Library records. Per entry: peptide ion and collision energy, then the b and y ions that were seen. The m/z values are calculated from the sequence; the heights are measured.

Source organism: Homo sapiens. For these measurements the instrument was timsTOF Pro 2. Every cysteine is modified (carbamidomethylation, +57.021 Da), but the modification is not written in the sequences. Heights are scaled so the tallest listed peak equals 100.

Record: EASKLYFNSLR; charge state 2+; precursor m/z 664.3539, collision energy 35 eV
- {288.203, 77} <y2>
- {489.278, 77} <y4>
- {529.298, 59} <b5>
- {636.346, 100} <y5>
- {799.410, 50} <y6>
- {912.494, 25} <y7>

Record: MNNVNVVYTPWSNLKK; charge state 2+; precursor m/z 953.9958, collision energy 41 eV
- {246.091, 39} <b2>
- {275.208, 67} <y2>
- {360.134, 100} <b3>
- {459.202, 94} <b4>
- {502.335, 73} <y4>
- {573.245, 28} <b5>
- {589.367, 12} <y5>
- {672.313, 84} <b6>
- {771.382, 13} <b7>
- {775.446, 24} <y6>
- {872.499, 29} <y7>
- {973.547, 55} <y8>
- {1035.493, 61} <b9>
- {1136.610, 16} <y9>
- {1235.678, 73} <y10>
- {1334.747, 56} <y11>
- {1448.790, 32} <y12>
- {1547.858, 13} <y13>

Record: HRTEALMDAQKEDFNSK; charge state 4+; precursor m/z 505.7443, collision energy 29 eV
- {354.693, 84} <b6^2>
- {395.215, 100} <b3>
- {420.213, 26} <b7^2>
- {477.727, 52} <b8^2>
- {595.295, 67} <b5>
- {656.796, 55} <y11^2>
- {739.326, 28} <y6>

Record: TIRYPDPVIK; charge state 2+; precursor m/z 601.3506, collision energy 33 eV
- {260.197, 42} <y2>
- {456.318, 94} <y4>
- {631.356, 54} <b5>
- {746.383, 100} <b6>
- {831.461, 38} <y7>
- {843.436, 20} <b7>
- {942.504, 76} <b8>
- {1055.588, 31} <b9>

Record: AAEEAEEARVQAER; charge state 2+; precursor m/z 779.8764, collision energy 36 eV
- {272.124, 12} <b3>
- {375.199, 99} <y3>
- {401.167, 46} <b4>
- {472.204, 100} <b5>
- {503.257, 42} <y4>
- {601.246, 26} <b6>
- {602.326, 85} <y5>
- {801.326, 14} <b8>
- {1056.496, 89} <b10>
- {1158.586, 12} <y10>
- {1255.591, 26} <b12>
- {1384.634, 47} <b13>

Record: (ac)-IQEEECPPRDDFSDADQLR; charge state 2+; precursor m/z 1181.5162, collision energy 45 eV
- {531.289, 40} <y4>
- {602.326, 25} <y5>
- {1181.507, 100} <y10>
- {1181.526, 73} <b9>
- {1531.714, 52} <y13>

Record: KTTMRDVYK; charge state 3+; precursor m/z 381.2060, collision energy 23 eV
- {310.176, 75} <y2>
- {367.187, 85} <b6^2>
- {409.245, 100} <y3>
- {416.721, 38} <b7^2>
- {456.734, 49} <y7^2>
- {507.258, 29} <y8^2>
- {524.271, 87} <y4>
- {680.373, 15} <y5>
- {811.413, 33} <y6>
- {832.435, 44} <b7>
- {912.461, 62} <y7>

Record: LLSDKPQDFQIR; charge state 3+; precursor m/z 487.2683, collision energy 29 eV
- {416.262, 9} <y3>
- {452.238, 81} <y7^2>
- {516.285, 73} <y8^2>
- {563.330, 75} <y4>
- {573.799, 100} <y9^2>
- {617.315, 54} <y10^2>
- {673.857, 81} <y11^2>
- {678.357, 48} <y5>
- {806.416, 32} <y6>
- {903.468, 80} <y7>
- {1031.563, 19} <y8>

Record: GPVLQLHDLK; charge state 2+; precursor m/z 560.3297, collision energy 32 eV
- {155.081, 50} <b2>
- {254.150, 47} <b3>
- {260.197, 18} <y2>
- {367.234, 42} <b4>
- {375.224, 43} <y3>
- {495.293, 29} <b5>
- {512.283, 70} <y4>
- {608.377, 37} <b6>
- {625.367, 100} <y5>
- {753.425, 63} <y6>
- {860.462, 8} <b8>
- {866.509, 21} <y7>
- {965.578, 17} <y8>

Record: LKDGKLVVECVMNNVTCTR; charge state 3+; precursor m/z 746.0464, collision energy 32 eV
- {276.167, 14} <y2>
- {318.660, 24} <y5^2>
- {357.213, 19} <b3>
- {375.682, 3} <y6^2>
- {377.745, 22} <b7^2>
- {432.703, 15} <y7^2>
- {436.197, 36} <y3>
- {491.800, 3} <b9^2>
- {498.223, 4} <y8^2>
- {537.245, 100} <y4>
- {542.330, 3} <b5>
- {571.816, 25} <b10^2>
- {621.350, 34} <b11^2>
- {627.773, 16} <y10^2>
- {636.313, 33} <y5>
- {655.414, 13} <b6>
- {686.870, 18} <b12^2>
- {692.294, 17} <y11^2>
- {741.829, 17} <y12^2>
- {743.891, 4} <b13^2>
- {750.356, 21} <y6>
- {754.482, 18} <b7>
- {800.913, 8} <b14^2>
- {850.447, 14} <b15^2>
- {853.551, 12} <b8>
- {864.399, 35} <y7>
- {900.971, 22} <b16^2>
- {982.593, 7} <b9>
- {995.440, 20} <y8>
- {997.976, 20} <y17^2>
- {1094.508, 12} <y9>
- {1142.624, 6} <b10>
- {1241.692, 3} <b11>
- {1254.539, 5} <y10>
- {1372.733, 8} <b12>
- {1383.581, 18} <y11>

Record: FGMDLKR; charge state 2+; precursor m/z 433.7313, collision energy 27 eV
- {303.214, 69} <y2>
- {416.298, 68} <y3>
- {531.325, 45} <y4>
- {662.365, 24} <y5>
- {719.387, 100} <y6>

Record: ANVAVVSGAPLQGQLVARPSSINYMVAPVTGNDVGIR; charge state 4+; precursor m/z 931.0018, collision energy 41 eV
- {280.164, 9} <y5^2>
- {285.156, 37} <b3>
- {288.203, 32} <y2>
- {345.224, 21} <y3>
- {356.193, 81} <b4>
- {444.293, 33} <y4>
- {455.261, 44} <b5>
- {514.280, 100} <y10^2>
- {549.799, 11} <y11^2>
- {554.330, 21} <b6>
- {559.320, 24} <y5>
- {641.362, 50} <b7>
- {673.363, 23} <y6>
- {698.383, 33} <b8>
- {730.384, 41} <y7>
- {769.420, 49} <b9>
- {831.432, 40} <y8>
- {866.473, 27} <b10>
- {930.500, 9} <y9>
- {979.557, 42} <b11>
- {1002.055, 41} <b21^2>
- {1027.553, 78} <y10>
- {1058.597, 32} <b22^2>
- {1098.590, 50} <y11>
- {1107.616, 9} <b12>
- {1115.619, 11} <b23^2>
- {1158.610, 44} <y22^2>
- {1197.150, 31} <b24^2>
- {1197.659, 39} <y12>
- {1292.696, 42} <b14>
- {1371.721, 22} <y26^2>
- {1405.780, 10} <b15>
- {1491.762, 9} <y14>

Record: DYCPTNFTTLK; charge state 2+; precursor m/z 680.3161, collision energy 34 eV
- {361.245, 33} <y3>
- {439.128, 14} <b3>
- {462.292, 71} <y4>
- {609.361, 71} <y5>
- {723.404, 32} <y6>
- {824.451, 38} <y7>
- {921.504, 100} <y8>
- {1081.535, 58} <y9>

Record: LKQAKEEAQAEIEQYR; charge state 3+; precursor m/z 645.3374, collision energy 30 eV
- {242.186, 18} <b2>
- {338.182, 15} <y2>
- {370.245, 20} <b3>
- {441.282, 6} <b4>
- {449.753, 14} <b8^2>
- {454.727, 67} <y7^2>
- {466.241, 21} <y3>
- {513.783, 17} <b9^2>
- {549.301, 15} <b10^2>
- {569.377, 53} <b5>
- {595.283, 74} <y4>
- {613.822, 35} <b11^2>
- {698.420, 29} <b6>
- {708.367, 100} <y5>
- {734.886, 20} <b13^2>
- {747.365, 42} <y12^2>
- {782.884, 7} <y13^2>
- {827.462, 24} <b7>
- {837.410, 15} <y6>
- {846.913, 7} <y14^2>
- {898.499, 28} <b8>
- {908.447, 40} <y7>
- {1026.558, 6} <b9>
- {1036.506, 28} <y8>
- {1097.595, 7} <b10>
- {1107.543, 16} <y9>
- {1226.638, 20} <b11>
- {1236.585, 28} <y10>
- {1365.628, 15} <y11>